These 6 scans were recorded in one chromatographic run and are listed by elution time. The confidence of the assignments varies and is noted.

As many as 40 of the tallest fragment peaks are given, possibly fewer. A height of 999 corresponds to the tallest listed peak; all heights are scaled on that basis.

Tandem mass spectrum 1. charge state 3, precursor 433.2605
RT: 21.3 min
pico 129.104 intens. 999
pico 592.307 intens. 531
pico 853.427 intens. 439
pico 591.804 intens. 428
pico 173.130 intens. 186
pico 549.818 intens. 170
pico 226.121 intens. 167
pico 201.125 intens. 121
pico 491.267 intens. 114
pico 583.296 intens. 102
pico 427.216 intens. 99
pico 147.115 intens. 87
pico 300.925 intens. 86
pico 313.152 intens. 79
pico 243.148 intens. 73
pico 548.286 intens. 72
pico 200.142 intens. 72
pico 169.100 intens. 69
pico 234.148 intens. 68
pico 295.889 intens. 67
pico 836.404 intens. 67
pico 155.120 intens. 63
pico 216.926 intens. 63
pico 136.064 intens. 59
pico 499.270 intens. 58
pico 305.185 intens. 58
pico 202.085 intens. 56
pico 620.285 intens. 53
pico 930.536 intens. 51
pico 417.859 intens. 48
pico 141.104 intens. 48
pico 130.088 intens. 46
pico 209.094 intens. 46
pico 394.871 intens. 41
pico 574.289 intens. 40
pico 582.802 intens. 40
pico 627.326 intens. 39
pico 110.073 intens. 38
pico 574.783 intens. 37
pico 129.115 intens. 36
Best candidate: not identified

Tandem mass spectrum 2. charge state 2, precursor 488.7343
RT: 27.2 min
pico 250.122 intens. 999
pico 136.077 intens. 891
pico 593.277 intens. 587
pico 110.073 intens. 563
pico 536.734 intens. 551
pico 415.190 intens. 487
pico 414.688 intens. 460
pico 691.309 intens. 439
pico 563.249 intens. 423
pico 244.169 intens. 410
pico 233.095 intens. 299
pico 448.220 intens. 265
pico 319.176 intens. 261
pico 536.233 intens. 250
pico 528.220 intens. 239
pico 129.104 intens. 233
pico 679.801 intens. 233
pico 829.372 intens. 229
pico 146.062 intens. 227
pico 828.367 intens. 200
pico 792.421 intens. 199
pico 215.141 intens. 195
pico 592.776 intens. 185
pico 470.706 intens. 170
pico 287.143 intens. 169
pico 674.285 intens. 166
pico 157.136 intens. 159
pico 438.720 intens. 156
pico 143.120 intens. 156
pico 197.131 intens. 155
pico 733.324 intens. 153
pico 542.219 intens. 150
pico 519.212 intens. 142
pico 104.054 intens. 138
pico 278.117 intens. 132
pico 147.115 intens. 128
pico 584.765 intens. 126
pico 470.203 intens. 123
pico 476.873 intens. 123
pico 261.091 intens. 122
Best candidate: EIMENDPK isolated at M+1 (45%)
Assignments: 147.115 -> y1 | 244.169 -> y2 | 733.324 -> y6 | 129.104 -> y1-18 | 829.372 -> y7-17 | 415.190 -> y7-17^2 | 215.141 -> a2 | 104.054 -> imm M

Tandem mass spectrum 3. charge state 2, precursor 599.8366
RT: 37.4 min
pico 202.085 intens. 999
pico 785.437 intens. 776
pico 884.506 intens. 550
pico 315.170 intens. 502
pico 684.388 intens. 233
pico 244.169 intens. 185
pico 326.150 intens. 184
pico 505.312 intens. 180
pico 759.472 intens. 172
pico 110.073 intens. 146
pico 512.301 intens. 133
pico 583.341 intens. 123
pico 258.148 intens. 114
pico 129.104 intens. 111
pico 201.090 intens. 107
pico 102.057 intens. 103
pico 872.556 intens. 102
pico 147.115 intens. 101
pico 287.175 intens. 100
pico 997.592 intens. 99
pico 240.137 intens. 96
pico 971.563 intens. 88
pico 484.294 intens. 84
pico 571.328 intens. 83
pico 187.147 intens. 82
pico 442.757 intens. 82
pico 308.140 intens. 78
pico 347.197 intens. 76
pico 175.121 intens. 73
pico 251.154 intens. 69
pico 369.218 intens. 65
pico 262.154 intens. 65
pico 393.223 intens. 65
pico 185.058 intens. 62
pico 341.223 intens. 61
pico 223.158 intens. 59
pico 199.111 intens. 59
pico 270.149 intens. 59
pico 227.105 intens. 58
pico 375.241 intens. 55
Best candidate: SNIVTTAHISR (99%)
Modified residues: none
Precursor mass error: +10.1 ppm
Assignments: 175.121 -> y1 | 262.154 -> y2 | 375.241 -> y3 | 512.301 -> y4 | 583.341 -> y5 | 684.388 -> y6 | 785.437 -> y7 | 393.223 -> y7^2 | 884.506 -> y8 | 442.757 -> y8^2 | 997.592 -> y9 | 202.085 -> b2 | 315.170 -> b3 | 185.058 -> b2-17 | 287.175 -> a3 | 223.158 -> internal-HI-28 | 251.154 -> internal-HI | 110.073 -> imm H

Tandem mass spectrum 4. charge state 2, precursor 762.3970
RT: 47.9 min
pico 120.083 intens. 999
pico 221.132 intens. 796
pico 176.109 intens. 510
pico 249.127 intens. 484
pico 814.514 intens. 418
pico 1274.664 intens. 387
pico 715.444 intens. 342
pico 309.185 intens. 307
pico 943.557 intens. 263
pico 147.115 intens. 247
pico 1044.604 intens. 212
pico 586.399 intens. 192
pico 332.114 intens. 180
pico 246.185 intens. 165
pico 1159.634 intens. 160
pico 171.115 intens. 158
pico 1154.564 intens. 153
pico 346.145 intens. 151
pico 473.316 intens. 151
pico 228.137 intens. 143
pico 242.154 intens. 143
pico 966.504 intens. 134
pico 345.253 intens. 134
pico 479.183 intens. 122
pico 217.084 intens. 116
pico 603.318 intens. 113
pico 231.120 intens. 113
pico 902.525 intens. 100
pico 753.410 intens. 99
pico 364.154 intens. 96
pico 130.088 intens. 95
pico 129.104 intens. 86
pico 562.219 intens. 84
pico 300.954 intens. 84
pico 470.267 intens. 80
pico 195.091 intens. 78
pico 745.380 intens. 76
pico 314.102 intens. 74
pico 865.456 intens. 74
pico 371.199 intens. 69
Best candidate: FTDDTEVELQVVK isolated at M+1 (99%)
Modified residues: none
Assignments: 147.115 -> y1 | 246.185 -> y2 | 345.253 -> y3 | 473.316 -> y4 | 586.399 -> y5 | 715.444 -> y6 | 814.514 -> y7 | 943.557 -> y8 | 1044.604 -> y9 | 1159.634 -> y10 | 1274.664 -> y11 | 249.127 -> b2 | 364.154 -> b3 | 479.183 -> b4 | 129.104 -> y1-18 | 130.088 -> y1-17 | 346.145 -> b3-18 | 562.219 -> b5-18 | 221.132 -> a2 | 217.084 -> internal-TD | 228.137 -> internal-QV | 242.154 -> internal-LQ | 314.102 -> internal-TDD-18 | 332.114 -> internal-TDD | 371.199 -> internal-ELQ | 470.267 -> internal-VELQ | 120.083 -> imm F

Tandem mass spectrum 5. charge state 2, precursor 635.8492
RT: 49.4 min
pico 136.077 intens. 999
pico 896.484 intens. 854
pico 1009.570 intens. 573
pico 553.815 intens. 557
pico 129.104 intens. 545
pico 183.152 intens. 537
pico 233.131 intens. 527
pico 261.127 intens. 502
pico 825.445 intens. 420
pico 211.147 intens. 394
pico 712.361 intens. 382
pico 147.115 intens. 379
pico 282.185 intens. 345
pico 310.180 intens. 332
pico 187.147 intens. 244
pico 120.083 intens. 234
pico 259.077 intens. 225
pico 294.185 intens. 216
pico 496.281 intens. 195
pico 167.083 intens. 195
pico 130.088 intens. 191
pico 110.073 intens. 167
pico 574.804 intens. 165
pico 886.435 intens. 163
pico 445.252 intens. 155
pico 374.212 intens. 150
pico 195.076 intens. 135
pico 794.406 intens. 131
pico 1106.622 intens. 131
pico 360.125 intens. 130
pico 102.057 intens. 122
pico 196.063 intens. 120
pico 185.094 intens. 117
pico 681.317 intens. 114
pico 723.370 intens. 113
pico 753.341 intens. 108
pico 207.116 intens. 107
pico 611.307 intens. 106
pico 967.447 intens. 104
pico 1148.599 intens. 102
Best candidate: YPLALTDSVYK isolated at M+1 (99%)
Modified residues: none
Assignments: 147.115 -> y1 | 310.180 -> y2 | 496.281 -> y4 | 611.307 -> y5 | 712.361 -> y6 | 825.445 -> y7 | 896.484 -> y8 | 1009.570 -> y9 | 1106.622 -> y10 | 553.815 -> y10^2 | 261.127 -> b2 | 374.212 -> b3 | 445.252 -> b4 | 129.104 -> y1-18 | 130.088 -> y1-17 | 233.131 -> a2 | 183.152 -> internal-PL-28 | 211.147 -> internal-PL | 282.185 -> internal-PLA | 136.077 -> imm Y

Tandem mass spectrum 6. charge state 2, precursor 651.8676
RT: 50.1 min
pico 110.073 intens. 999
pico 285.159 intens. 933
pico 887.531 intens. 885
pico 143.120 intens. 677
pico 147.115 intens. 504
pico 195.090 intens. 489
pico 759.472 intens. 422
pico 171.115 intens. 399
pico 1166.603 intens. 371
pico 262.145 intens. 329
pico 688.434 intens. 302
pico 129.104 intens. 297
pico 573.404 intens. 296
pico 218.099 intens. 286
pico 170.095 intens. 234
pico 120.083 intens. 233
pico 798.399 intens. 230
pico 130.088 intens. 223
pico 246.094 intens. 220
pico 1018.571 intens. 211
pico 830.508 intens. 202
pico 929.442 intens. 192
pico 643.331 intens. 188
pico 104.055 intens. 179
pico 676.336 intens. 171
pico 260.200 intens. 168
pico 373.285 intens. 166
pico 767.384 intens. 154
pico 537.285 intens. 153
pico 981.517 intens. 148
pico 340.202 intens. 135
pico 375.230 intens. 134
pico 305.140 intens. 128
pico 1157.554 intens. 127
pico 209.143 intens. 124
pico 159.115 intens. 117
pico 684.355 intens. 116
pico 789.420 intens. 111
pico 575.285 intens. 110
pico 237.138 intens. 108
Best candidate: GINMGAAN[Deamidated]SILIK (99%)
Modified residues: deamidation on N8
Precursor mass error: +14.8 ppm
Assignments: 147.115 -> y1 | 260.200 -> y2 | 373.285 -> y3 | 573.404 -> y5 | 688.434 -> y6 | 759.472 -> y7 | 830.508 -> y8 | 887.531 -> y9 | 1018.571 -> y10 | 171.115 -> b2 | 285.159 -> b3 | 129.104 -> y1-18 | 130.088 -> y1-17 | 143.120 -> a2 | 218.099 -> internal-NM-28 | 246.094 -> internal-NM | 104.055 -> imm M

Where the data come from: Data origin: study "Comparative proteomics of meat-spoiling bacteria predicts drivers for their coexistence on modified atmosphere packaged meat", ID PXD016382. Experimental condition: material: bacterial cells; medium: meat simulation medium; time: exponential growth phase. Protease for the digest: trypsin. Measured on Q Exactive HF-X (HCD).